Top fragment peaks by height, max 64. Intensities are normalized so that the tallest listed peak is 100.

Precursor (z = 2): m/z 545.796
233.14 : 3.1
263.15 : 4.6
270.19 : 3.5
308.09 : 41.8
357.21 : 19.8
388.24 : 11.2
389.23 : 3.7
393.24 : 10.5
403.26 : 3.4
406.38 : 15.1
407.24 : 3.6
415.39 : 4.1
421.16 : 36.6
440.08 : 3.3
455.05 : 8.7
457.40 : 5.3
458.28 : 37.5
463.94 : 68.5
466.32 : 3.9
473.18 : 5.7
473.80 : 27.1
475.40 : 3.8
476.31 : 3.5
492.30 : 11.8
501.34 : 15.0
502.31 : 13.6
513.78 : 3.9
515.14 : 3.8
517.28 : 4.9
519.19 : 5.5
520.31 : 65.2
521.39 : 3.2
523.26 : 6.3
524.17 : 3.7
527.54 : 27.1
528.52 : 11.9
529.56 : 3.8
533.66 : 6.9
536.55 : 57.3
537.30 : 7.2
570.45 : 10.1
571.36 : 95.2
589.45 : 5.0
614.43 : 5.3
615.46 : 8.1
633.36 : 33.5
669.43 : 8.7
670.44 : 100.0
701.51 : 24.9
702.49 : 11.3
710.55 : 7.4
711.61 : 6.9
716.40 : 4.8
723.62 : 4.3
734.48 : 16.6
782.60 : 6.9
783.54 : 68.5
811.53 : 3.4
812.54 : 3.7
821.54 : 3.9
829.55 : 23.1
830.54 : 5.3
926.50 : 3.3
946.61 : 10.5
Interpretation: SGYLVITSDK[+8.0142]
Estimated confidence: secure, 99%
Not ruled out: none in contention
Modifications: a heavy SILAC label on K10
Molecular formula: C42[13C]6H79N9[15N]2O17
Protein match: ATP synthase gamma chain (atpG, A6QIU8)
Order not shown by the fragments: S1-G2, D9-K10
Marked peaks: 270.19 y2+, 308.09 b3+, 357.21 y3+, 393.24 a4+, 403.26 b4-H2O+, 421.16 b4+, 458.28 y4+, 473.80 y8++, 492.30 a5+, 520.31 b5+, 521.39 b5+ isotope, 536.55 precursor-H2O++, 571.36 y5+, 615.46 b6-H2O+, 633.36 b6+, 670.44 y6+, 716.40 b7-H2O+, 734.48 b7+, 783.54 y7+, 821.54 b8+, 946.61 y8+

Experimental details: Species of origin: Staphylococcus aureus subsp. aureus str. Newman. Enzyme used for proteolysis: trypsin. Spectra were acquired by CID fragmentation. The fragment scans are low resolution (about ±0.5 m/z).